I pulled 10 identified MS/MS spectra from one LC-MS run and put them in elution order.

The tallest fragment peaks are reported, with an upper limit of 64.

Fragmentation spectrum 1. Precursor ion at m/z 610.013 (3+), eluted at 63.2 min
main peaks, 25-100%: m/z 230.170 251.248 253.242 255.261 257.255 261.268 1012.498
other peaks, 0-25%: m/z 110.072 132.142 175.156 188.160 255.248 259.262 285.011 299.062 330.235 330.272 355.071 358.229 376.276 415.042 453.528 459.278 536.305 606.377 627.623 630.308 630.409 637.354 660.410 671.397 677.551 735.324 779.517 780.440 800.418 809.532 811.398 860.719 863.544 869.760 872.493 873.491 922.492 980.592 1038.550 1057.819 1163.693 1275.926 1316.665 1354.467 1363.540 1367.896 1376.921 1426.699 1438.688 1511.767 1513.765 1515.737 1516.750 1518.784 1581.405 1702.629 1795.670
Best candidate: [+229.1629]-QTK[+229.1629]PDYTC[+57.0215]K[+229.1629]
Est. probability: 90%
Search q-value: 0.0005
Ions assigned: 230.170 = intact tag; 330.235 = a1; 358.229 = b1; 376.276 = y1; 459.278 = b2; 536.305 = y2; 637.354 = y3; 800.418 = y4; 1012.498 = y6

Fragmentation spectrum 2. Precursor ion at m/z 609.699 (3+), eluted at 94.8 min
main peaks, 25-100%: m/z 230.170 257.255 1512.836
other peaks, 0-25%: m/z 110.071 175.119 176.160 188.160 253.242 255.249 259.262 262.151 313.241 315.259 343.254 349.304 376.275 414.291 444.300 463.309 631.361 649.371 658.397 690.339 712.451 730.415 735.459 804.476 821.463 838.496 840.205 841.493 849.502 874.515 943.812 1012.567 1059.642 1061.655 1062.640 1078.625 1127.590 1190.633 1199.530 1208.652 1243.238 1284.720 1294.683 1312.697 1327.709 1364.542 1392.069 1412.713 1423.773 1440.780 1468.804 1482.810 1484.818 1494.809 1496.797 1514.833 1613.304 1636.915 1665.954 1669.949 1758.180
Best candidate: [+229.1629]-ITVDYK[+229.1629]GESK[+229.1629]
Est. probability: 90%
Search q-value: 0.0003
Ions assigned: 230.170 = intact tag; 315.259 = a1; 343.254 = b1; 376.275 = y1; 444.300 = b2; 463.309 = y2; 631.361 = y4-H2O; 649.371 = y4; 658.397 = b4; 821.463 = b5; 1284.720 = y7

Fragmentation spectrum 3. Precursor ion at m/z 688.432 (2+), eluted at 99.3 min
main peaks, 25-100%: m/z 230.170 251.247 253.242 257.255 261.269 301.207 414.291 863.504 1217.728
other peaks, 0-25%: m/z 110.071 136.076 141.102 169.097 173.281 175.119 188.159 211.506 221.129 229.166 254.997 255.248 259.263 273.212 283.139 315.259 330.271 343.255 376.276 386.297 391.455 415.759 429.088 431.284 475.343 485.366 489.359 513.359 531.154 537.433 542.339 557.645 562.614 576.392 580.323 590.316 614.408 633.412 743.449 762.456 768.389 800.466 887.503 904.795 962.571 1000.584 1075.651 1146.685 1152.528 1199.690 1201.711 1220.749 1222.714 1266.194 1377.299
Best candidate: [+229.1629]-AIVTEGSIK[+229.1629]
Est. probability: 99%
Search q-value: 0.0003
Ions assigned: 230.170 = intact tag; 273.212 = a1; 301.207 = b1; 376.276 = y1; 386.297 = a2; 414.291 = b2; 485.366 = a3; 489.359 = y2; 513.359 = b3; 576.392 = y3; 614.408 = b4; 633.412 = y4; 743.449 = b5; 762.456 = y5; 800.466 = b6; 863.504 = y6; 887.503 = b7; 962.571 = y7; 1000.584 = b8; 1075.651 = y8

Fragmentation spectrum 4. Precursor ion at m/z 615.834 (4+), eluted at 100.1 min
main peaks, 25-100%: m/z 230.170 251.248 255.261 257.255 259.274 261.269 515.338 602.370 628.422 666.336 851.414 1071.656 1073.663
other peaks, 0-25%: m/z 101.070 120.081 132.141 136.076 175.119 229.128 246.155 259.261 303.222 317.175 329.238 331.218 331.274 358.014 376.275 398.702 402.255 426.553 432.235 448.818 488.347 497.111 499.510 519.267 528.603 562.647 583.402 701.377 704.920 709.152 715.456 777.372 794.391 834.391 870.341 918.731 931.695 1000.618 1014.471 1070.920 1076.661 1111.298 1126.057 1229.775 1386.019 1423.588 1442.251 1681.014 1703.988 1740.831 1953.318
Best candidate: [+229.1629]-K[+229.1629]K[+229.1629]DEEEYGQFSWAR
Est. probability: 99%
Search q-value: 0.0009
Ions assigned: 101.070 = imm(Q); 120.081 = imm(F); 136.076 = imm(Y); 175.119 = y1; 229.128 = y2-NH3; 230.170 = intact tag; 246.155 = y2; 432.235 = y3; 519.267 = y4; 666.336 = y5; 777.372 = y6-NH3; 794.391 = y6; 834.391 = y7-NH3; 851.414 = y7; 1014.471 = y8

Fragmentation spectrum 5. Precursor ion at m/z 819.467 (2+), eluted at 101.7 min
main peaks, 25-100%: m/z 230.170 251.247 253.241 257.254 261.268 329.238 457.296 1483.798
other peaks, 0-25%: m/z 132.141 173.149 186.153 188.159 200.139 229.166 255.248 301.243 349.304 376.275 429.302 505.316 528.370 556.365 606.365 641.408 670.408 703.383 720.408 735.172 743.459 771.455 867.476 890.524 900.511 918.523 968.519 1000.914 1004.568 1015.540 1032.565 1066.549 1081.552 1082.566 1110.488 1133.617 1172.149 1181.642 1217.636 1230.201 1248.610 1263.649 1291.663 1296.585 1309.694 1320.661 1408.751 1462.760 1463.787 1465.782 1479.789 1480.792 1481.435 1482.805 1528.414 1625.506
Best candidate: [+229.1629]-VQVNTFNTEK[+229.1629]
Est. probability: 99%
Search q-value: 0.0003
Ions assigned: 230.170 = intact tag; 301.243 = a1; 329.238 = b1; 376.275 = y1; 429.302 = a2; 457.296 = b2; 505.316 = y2; 528.370 = a3; 556.365 = b3; 606.365 = y3; 670.408 = b4; 703.383 = y4-NH3; 720.408 = y4; 743.459 = a5; 771.455 = b5; 867.476 = y5; 890.524 = a6; 900.511 = b6-H2O; 918.523 = b6; 968.519 = y6; 1004.568 = a7; 1015.540 = b7-NH3; 1032.565 = b7; 1082.566 = y7; 1133.617 = b8; 1181.642 = y8; 1309.694 = y9

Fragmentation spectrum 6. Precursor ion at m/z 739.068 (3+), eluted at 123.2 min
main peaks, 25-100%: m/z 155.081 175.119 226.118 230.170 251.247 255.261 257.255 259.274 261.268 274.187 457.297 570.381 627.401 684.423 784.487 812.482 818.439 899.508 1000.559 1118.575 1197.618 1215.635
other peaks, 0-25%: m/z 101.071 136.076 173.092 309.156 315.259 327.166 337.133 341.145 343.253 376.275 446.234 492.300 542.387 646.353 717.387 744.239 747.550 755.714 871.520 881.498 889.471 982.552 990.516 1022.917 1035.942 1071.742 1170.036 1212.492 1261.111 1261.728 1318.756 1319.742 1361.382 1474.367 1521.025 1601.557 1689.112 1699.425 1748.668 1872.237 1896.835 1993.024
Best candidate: [+229.1629]-LNLGGQSTPGATATATVGDVR
Est. probability: 99%
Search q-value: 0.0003
Ions assigned: 101.071 = imm(Q); 155.081 = internal PG; 173.092 = internal AT; 175.119 = y1; 226.118 = internal PGA; 230.170 = intact tag; 274.187 = y2; 315.259 = a1; 327.166 = internal TPGA; 343.253 = b1; 446.234 = y4; 457.297 = b2; 542.387 = a3; 570.381 = b3; 627.401 = b4; 646.353 = y6; 684.423 = b5; 717.387 = y7; 784.487 = a6; 812.482 = b6; 818.439 = y8; 871.520 = a7; 881.498 = b7-H2O; 889.471 = y9; 899.508 = b7; 982.552 = b8-H2O; 990.516 = y10; 1000.559 = b8; 1118.575 = y12; 1197.618 = y13-H2O; 1215.635 = y13

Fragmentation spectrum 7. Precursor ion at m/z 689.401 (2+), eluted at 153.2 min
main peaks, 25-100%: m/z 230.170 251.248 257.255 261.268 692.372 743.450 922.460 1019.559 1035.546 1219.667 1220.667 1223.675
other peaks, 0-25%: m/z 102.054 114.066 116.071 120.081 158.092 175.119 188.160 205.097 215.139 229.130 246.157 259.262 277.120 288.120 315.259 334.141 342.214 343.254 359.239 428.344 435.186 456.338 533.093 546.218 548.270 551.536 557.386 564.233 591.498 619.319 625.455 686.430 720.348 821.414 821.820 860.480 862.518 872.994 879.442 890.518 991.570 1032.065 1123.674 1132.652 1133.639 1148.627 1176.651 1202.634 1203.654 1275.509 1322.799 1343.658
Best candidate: [+229.1629]-LITEGFELAR
Est. probability: 99%
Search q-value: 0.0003
Ions assigned: 102.054 = imm(E); 120.081 = imm(F); 158.092 = y1-NH3; 175.119 = y1; 205.097 = internal GF; 215.139 = internal IT; 229.130 = y2-NH3; 230.170 = intact tag; 246.157 = y2; 277.120 = internal FE; 288.120 = internal TEG; 315.259 = a1; 334.141 = internal EGF; 342.214 = y3-NH3; 343.254 = b1; 359.239 = y3; 428.344 = a2; 435.186 = internal TEGF; 456.338 = b2; 557.386 = b3; 686.430 = b4; 692.372 = y6; 743.450 = b5; 821.414 = y7; 862.518 = a6; 890.518 = b6; 922.460 = y8; 991.570 = a7; 1019.559 = b7; 1035.546 = y9; 1132.652 = b8

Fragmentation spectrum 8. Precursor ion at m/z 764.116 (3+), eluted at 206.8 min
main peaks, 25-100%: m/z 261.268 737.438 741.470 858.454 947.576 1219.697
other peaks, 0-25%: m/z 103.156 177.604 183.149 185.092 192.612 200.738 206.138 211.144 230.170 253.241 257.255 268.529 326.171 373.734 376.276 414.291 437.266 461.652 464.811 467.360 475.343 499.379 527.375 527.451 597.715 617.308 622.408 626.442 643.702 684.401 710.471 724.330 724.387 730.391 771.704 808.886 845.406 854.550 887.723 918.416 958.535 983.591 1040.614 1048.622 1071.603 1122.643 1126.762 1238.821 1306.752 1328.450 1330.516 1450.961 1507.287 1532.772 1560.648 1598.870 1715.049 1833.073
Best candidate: [+229.1629]-ALIVDIEGTTTPIDFVK[+229.1629]
Est. probability: 99%
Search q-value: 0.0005
Ions assigned: 183.149 = internal PI-CO; 211.144 = internal PI; 230.170 = intact tag; 326.171 = internal PID; 376.276 = y1; 414.291 = b2; 475.343 = y2; 499.379 = a3; 527.375 = b3; 622.408 = y3; 626.442 = b4; 737.438 = y4; 741.470 = b5; 854.550 = b6; 947.576 = y6; 983.591 = b7; 1040.614 = b8; 1048.622 = y7

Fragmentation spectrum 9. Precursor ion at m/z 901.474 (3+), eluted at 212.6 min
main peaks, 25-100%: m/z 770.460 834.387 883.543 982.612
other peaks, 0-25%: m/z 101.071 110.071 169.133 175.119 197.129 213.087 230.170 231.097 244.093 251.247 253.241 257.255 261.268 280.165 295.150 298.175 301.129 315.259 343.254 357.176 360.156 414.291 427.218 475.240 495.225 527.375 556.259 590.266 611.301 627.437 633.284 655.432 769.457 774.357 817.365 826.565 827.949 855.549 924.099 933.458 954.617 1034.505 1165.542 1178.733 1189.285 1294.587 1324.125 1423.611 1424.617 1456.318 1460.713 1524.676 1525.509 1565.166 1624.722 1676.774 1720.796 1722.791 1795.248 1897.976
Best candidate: [+229.1629]-LALQDLVPVTEEMTVPFDYHR
Est. probability: 99%
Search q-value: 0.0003
Ions assigned: 101.071 = imm(Q); 110.071 = imm(H); 169.133 = internal VP-CO; 175.119 = y1; 197.129 = internal VP; 213.087 = internal TE-H2O; 230.170 = intact tag; 231.097 = internal TE; 244.093 = internal QD; 280.165 = internal PVT-H2O; 295.150 = y2-NH3; 298.175 = internal PVT; 301.129 = internal YH; 315.259 = a1; 343.254 = b1; 357.176 = internal LQD; 360.156 = internal PFD; 414.291 = b2; 427.218 = internal PVTE; 475.240 = y3; 527.375 = b3; 556.259 = internal PVTEE; 590.266 = y4; 627.437 = a4; 655.432 = b4; 770.460 = b5; 817.365 = y6-NH3; 834.387 = y6; 855.549 = a6; 883.543 = b6; 933.458 = y7; 954.617 = a7; 982.612 = b7; 1034.505 = y8; 1165.542 = y9; 1178.733 = b9; 1294.587 = y10; 1524.676 = y12; 1720.796 = y14

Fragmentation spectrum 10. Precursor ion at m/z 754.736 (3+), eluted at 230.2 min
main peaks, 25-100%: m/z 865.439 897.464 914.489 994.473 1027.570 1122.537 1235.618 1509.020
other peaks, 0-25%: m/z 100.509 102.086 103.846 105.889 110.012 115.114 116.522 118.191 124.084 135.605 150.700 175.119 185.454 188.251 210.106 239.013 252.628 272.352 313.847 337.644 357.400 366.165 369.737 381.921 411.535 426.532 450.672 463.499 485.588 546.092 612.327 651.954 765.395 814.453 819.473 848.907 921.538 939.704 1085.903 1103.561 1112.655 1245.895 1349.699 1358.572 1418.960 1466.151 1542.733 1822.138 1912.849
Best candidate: [+229.1629]-RENIGDLIQETLEAFER
Est. probability: 90%
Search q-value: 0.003
Ions assigned: 175.119 = y1; 252.628 = y4-H2O²⁺; 612.327 = b3-NH3; 865.439 = y7; 897.464 = b6-NH3; 914.489 = b6; 994.473 = y8; 1027.570 = b7; 1122.537 = y9; 1235.618 = y10

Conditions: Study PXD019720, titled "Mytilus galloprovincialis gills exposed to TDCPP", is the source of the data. In terms of species, the sample is from Mytilus galloprovincialis. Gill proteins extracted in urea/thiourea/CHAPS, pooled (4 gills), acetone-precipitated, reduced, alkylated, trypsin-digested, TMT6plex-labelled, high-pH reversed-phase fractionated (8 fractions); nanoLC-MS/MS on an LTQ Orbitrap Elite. Recorded for this sample: run type: fraction series; material: gills; mixed conditions: control, solvent control (acetone) and TDCPP 10 µg/L at 7 and 28 days; extract: high pH reversed-phase peptide fraction; fraction: fraction 5. Cleavage enzyme: trypsin. Note that the instrument was LTQ Orbitrap Elite.